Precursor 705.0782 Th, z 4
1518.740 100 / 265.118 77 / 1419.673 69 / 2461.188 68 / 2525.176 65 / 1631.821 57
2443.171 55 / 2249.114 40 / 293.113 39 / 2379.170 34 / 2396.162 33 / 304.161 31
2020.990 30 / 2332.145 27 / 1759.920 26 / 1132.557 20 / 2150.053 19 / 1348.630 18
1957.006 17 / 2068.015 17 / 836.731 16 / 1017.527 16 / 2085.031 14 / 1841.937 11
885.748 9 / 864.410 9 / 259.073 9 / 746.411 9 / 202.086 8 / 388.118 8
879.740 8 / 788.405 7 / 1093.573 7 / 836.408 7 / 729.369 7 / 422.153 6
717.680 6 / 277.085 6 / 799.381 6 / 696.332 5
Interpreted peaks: int EM(ox)-H2O (259.073) | a2 (265.118) | int EM(ox) (277.085) | b2 (293.113) | y2 (304.161) | b3 (422.153) | y6-NH3 (729.369) | y6 (746.411) | y20+++ (799.381) | y8 (1017.527) | y9 (1132.557) | y11 (1348.630) | y12 (1419.673) | y13 (1518.740) | y14 (1631.821) | y15 (1759.920) | y17-CH4SO (1957.006) | y17 (2020.990) | y18 (2150.053) | y19 (2249.114) | y20-CH4SO (2332.145) | y20 (2396.162) | y21-CH4SO (2461.188) | y21 (2525.176)
Rank 1: YEEM(ox)VENM(ox)KIVASEDRDLTVEER (confident)
Modified residues: oxidation on M4 and oxidation on M8 | Calculated monoisotopic mass: 2816.2844 Da | Error: -0.3 ppm | Bonds covered: 14 of 22 | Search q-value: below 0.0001 | Residues the ladder does not order: Y1-E2, N7-M8, S13-E14, R16-D17, L18-E21, E22-R23

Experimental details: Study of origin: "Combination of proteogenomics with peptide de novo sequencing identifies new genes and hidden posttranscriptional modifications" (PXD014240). In terms of species, the sample is from Sordaria macrospora. Recorded for this sample: strain: R19027 (wild type); genotype: wild type; genome: PRJNA391581; material: mycelium; time: 7 days; medium: BMM liquid medium; method: trypsin digestion, pH 8. Proteolysis was carried out with trypsin.